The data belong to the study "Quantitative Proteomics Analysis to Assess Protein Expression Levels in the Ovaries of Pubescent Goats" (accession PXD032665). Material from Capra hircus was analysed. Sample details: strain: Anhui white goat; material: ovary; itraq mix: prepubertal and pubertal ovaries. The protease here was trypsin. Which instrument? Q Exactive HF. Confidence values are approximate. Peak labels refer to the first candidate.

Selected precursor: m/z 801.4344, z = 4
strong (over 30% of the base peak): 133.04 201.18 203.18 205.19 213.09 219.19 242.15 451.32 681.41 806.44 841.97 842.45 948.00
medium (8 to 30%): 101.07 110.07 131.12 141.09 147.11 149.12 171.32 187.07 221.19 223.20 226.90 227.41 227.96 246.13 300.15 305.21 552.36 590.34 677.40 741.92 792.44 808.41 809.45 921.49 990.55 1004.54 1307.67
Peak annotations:
Imm-Q: 101.07
Imm-C(cam): 133.04
int PD: 213.09
int LQ: 242.15
whole tag: 305.21
y1: 451.32
y2: 552.36
b3: 590.34
b6(2+): 677.40
y3: 681.41
b7(2+): 741.92
y4-NH3: 792.44
b8(2+): 806.44
b4: 808.41
y4: 809.45
b9(2+): 841.97
b5: 921.49
b11(2+): 948.00
b12(2+): 1004.54
ID: [+304.2054]-GLDW[+31.9898]IK[+304.2054]EEAPDILC[+57.0215]LQETK[+304.2054]
Reliability: strong, 90%
Other possibilities: -
Elemental formula: C121[13C]21H232N33[15N]3O44S
Calculated monoisotopic mass: 3201.7359 Da
Error: -8.6 ppm
Intensity explained: 55%
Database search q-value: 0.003
Source protein: DNA repair nuclease/redox regulator APEX1 (APEX1, A0A452DU30)
Location: 80-98
Organism: Capra hircus